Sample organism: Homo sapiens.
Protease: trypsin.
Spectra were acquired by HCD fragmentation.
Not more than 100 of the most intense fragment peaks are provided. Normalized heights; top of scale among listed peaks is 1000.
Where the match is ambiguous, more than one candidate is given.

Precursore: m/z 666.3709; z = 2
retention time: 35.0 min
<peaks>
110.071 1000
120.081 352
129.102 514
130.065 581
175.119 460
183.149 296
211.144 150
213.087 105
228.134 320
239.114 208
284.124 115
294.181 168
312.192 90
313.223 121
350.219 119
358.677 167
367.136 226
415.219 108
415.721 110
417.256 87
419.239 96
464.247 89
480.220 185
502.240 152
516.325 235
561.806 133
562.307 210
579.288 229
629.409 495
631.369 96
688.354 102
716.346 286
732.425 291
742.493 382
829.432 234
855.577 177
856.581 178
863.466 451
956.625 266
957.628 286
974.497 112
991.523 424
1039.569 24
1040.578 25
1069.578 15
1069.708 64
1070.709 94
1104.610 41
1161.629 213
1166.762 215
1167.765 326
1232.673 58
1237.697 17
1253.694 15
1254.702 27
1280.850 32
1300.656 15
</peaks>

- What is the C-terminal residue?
  Arginine (R).

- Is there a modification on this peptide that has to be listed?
  No, there is none to report.

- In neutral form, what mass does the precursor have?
  From (m/z − 1.00728) × 2 we get 1330.727 Da.

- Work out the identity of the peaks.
  y1 (175.119), y7 (863.466), y8 (991.523), b3 (228.134), y6 (732.425), y10 (1161.629), y8-NH3 (974.497), y11 (1232.673), y9 (1104.610)

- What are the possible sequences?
  VAGLQMTLTELR, 0.99